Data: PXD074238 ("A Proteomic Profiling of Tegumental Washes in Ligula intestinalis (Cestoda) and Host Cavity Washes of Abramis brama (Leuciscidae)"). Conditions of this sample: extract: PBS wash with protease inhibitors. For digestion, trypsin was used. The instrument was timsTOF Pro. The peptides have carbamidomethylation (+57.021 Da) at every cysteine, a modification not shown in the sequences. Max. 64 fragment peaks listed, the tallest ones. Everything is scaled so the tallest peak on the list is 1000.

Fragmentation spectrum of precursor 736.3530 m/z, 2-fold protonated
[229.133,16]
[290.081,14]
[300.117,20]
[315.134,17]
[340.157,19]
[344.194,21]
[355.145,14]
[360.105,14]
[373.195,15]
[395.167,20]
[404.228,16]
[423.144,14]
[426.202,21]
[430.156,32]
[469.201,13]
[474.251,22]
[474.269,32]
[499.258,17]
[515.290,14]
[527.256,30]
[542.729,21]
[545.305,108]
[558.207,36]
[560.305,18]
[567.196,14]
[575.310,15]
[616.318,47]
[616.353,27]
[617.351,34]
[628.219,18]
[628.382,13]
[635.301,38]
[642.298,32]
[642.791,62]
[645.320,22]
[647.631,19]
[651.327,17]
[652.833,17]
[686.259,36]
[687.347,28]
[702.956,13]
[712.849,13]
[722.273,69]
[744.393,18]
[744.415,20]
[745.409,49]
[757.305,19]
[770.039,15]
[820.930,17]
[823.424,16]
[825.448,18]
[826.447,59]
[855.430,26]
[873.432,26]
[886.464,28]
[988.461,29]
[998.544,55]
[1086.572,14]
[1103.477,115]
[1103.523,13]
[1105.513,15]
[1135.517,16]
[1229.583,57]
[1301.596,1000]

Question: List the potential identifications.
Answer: GIPTDDEQAAGLER [0.99]

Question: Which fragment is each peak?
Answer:
1301.596 y12
1103.477 y10
545.305 y5
642.791 y12-NH3^2+
686.259 internal PTDDEQ
474.269 y4
642.298 y12-H2O^2+
988.461 y9
616.353 y6
873.432 y8
855.430 y8-H2O
744.393 y7
360.105 internal DDE